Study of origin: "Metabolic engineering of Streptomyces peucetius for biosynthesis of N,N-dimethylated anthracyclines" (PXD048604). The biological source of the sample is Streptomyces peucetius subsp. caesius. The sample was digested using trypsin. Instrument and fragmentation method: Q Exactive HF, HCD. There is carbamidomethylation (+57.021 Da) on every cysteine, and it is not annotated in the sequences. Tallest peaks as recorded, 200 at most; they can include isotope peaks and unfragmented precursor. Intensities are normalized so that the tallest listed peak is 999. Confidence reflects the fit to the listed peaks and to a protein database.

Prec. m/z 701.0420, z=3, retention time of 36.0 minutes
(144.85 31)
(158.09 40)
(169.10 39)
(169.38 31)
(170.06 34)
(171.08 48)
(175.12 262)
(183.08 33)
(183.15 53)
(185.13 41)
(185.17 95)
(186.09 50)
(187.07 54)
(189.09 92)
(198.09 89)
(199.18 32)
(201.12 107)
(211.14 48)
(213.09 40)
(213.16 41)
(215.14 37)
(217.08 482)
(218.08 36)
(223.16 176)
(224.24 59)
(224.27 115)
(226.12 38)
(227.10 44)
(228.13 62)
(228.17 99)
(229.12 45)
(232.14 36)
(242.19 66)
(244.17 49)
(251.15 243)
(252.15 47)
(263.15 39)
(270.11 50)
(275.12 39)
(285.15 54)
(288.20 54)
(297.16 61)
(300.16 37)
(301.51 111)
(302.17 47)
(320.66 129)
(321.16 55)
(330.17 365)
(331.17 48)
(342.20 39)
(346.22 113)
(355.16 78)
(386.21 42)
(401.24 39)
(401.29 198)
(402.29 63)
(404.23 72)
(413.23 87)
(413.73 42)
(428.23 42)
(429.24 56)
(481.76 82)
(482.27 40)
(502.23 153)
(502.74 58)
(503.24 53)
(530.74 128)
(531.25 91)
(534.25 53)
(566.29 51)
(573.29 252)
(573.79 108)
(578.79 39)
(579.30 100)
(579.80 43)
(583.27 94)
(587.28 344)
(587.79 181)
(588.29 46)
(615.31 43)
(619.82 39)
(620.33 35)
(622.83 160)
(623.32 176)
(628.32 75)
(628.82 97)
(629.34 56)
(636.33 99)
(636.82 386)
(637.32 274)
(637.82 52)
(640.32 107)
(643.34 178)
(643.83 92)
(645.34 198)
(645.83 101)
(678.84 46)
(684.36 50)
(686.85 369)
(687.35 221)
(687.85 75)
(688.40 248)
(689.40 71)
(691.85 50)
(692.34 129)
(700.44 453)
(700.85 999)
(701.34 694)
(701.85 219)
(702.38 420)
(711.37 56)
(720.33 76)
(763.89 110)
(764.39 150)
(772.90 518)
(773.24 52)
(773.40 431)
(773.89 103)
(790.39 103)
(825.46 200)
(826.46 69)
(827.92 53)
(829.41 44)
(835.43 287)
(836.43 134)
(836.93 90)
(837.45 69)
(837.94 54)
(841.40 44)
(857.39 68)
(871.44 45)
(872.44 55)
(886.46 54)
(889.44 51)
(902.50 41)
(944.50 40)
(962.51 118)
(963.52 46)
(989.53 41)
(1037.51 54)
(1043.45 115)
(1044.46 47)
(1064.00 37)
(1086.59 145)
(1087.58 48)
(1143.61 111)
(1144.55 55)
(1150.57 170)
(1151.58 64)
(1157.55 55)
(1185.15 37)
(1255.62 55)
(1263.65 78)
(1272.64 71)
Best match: SEIVKPAGELDHHTADLLR (99%)
Modified residues: none
Calculated monoisotopic mass: 2100.0964 Da
Error: +3.7 ppm
Intensity explained: 26%
Backbone bonds with an ion: 10 of 18
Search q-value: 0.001
Protein: Anti-sigma factor antagonist (OGH68_14035, A0ABY6IK13)
Protein positions: 24-42
Protein's organism: Streptomyces peucetius
Measured neutral mass: 2100.104 Da
Order taken from the database: S1-E2, P6-D11, T14-D16
What each peak is: y(14) 2+ = 772.90 | b(2) = 217.08 | y(14) 2+ 13C = 773.40 | b(3) = 330.17 | y(1) = 175.12 | y(6) = 688.40 | y(7) = 825.46 | y(3) = 401.29 | y(14)-NH3 2+ = 764.39 | y(8) = 962.51 | y(14)-H2O 2+ = 763.89 | y(14) 2+ 13C2 = 773.89 | PAGELD internal = 583.27 | a(2) = 189.09 | y(7) 2+ = 413.23 | y(8) 2+ = 481.76 | PAGE internal = 355.16 | y(7)-H2O 2+ = 404.23 | y(6) 13C = 689.40 | y(7) 13C = 826.46 | y(3) 13C = 402.29 | b(4) = 429.24 | y(2) = 288.20 | y(15)-H2O 2+ = 827.92 | b(3) 13C = 331.17 | a(3) = 302.17 | y(8) 13C = 963.52 | y(7) 2+ 13C = 413.73 | y(1)-NH3 = 158.09 | y(8)-H2O = 944.50 | a(4) = 401.24 | EIV internal = 342.20 | PAG internal = 226.12 | GEL internal = 300.16 | b(2) 13C = 218.08